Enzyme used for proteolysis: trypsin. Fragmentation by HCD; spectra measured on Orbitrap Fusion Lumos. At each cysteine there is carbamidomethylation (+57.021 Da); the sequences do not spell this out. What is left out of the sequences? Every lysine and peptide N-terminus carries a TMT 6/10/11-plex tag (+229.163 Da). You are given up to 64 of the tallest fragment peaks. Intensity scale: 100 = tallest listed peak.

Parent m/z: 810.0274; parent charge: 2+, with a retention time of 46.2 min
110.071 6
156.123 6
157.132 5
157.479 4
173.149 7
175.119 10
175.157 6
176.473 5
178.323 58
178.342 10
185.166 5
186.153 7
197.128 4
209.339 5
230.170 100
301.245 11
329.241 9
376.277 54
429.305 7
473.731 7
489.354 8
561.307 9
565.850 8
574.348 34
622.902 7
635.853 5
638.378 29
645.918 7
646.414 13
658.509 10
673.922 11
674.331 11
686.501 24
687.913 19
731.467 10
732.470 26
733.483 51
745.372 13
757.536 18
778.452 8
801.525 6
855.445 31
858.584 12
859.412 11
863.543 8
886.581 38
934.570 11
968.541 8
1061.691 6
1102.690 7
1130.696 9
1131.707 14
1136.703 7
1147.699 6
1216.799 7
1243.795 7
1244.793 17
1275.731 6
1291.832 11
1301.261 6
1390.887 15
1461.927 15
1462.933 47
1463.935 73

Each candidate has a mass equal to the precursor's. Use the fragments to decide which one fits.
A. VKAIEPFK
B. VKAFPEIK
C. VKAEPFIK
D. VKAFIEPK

C, which is VKAEPFIK.

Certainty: fairly high, 95%
Marked peaks: 230.170 intact tag, 301.245 a1, 329.241 b1, 376.277 y1, 489.354 y2, 565.850 b6(2+), 645.918 y7(2+), 658.509 a2, 686.501 b2, 733.483 y4, 757.536 b3, 801.525 p-NH3(2+), 858.584 a4, 886.581 b4, 1130.696 b6, 1243.795 b7